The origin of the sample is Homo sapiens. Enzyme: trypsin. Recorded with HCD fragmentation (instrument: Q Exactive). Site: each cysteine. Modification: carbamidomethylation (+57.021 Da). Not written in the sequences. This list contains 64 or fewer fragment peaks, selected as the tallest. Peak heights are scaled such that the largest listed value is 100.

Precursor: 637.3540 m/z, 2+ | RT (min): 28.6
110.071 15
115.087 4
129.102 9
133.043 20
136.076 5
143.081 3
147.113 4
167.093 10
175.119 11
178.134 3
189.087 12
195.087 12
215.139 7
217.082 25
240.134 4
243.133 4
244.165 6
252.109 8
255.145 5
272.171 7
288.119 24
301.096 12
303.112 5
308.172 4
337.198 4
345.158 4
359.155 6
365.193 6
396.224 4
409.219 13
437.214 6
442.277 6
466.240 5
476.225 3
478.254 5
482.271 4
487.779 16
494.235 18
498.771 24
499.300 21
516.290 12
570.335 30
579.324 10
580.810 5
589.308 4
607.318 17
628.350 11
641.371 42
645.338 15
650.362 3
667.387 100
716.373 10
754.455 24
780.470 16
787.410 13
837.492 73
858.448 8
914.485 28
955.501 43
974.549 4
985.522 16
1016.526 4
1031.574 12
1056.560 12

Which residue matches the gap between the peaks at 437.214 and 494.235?
Spacing 57.021 -> glycine (G), residue mass 57.021.

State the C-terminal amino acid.
That is arginine (R).

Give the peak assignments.
110.071: immonium H; 167.093: internal GH-CO; 175.119: y1; 195.087: internal GH; 215.139: a2; 243.133: b2; 252.109: internal GHG; 255.145: y2-NH3; 272.171: y2; 308.172: internal HGL; 365.193: internal GHGL; 396.224: internal LPAN; 409.219: a4; 437.214: b4; 466.240: a5; 476.225: b5-H2O; 482.271: y4-NH3; 487.779: y9++; 494.235: b5; 499.300: y4; 516.290: y10++; 570.335: y5; 579.324: a6; 580.810: y11++; 589.308: b6-H2O; 607.318: b6; 628.350: precursor-H2O++; 650.362: y6-NH3; 667.387: y6; 780.470: y7; 837.492: y8; 974.549: y9; 1031.574: y10

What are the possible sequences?
LEGHGLPANLPR (prob. 99%)
Apparently also in the isolation window: SEAACLAAGPGIR [z=2] - 217.082: b2; 288.119: b3; 359.155: b4; 442.277: y4; 641.371: y7; 754.455: y8; 914.485: y9; 985.522: y10; 1056.560: y11